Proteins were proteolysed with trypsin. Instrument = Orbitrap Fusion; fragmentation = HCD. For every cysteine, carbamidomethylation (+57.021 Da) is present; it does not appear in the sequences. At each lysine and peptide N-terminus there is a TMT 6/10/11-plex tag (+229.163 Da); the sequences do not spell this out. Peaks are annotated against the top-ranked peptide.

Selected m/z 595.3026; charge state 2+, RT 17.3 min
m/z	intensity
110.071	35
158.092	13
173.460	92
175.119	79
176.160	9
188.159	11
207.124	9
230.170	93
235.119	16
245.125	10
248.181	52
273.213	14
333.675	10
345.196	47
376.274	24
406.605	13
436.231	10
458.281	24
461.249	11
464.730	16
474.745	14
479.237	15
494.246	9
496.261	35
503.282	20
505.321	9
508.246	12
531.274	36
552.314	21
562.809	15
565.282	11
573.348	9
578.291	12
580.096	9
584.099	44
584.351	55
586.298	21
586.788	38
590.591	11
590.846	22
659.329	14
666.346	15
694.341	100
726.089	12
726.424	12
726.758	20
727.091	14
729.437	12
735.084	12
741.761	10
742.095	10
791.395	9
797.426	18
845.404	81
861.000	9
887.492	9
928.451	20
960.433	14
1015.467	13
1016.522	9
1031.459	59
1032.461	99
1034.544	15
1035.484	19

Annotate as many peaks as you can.
y1 +R 175.119, y4 +PHS 496.261, y5 +Y 659.329, y6 +W 845.404, b1 +D 345.196, b2 +W 531.274, b3 +Y 694.341, b4 +P 791.395, b5 +H 928.451, b5++ 464.730, b6++ +S 508.246, y1-NH3 158.092, y2-NH3 245.125, y4-NH3 479.237, a2 503.282, a3 666.346, parent-H2O++ 586.298, parent-NH3++ 586.788, immonium H 110.071, intact tag 230.170

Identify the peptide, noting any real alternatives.
DWYPHSR
ID confidence: 0.99
Could also be: none found